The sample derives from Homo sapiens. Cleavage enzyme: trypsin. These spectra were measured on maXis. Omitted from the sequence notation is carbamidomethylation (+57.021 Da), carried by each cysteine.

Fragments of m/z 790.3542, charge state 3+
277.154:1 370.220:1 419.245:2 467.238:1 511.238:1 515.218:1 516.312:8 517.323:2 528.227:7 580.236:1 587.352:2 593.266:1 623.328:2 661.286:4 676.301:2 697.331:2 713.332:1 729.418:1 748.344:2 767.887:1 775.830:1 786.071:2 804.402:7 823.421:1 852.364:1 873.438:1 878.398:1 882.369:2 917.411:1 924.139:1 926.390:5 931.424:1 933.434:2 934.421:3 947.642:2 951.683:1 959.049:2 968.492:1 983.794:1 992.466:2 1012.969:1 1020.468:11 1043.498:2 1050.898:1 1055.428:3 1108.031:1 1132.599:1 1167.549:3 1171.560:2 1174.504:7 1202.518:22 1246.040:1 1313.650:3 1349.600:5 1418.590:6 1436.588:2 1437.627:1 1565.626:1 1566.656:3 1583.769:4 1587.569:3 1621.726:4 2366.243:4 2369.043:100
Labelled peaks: 516.312: y(5)+, 587.352: y(6)+ +A, 804.402: y(8)+ +GC, 933.434: y(9)+ +E, 1020.468: y(10)+ +S, 1167.549: y(11)+ +F, 931.424: y(16)++, 926.390: b(7)+, 1055.428: b(8)+ +E, 528.227: b(8)++, 1202.518: b(9)+ +F, 1349.600: b(10)+ +F, 1436.588: b(11)+ +S, 1565.626: b(12)+ +E, 713.332: y(13)-H2O++, 1418.590: b(11)-H2O+, 1174.504: a(9)+, 2369.043: prec+
Top candidate: IN(-nh3)HCRFDEFFSEGCAPGSKK - 35%
Measured neutral mass: 2368.041 Da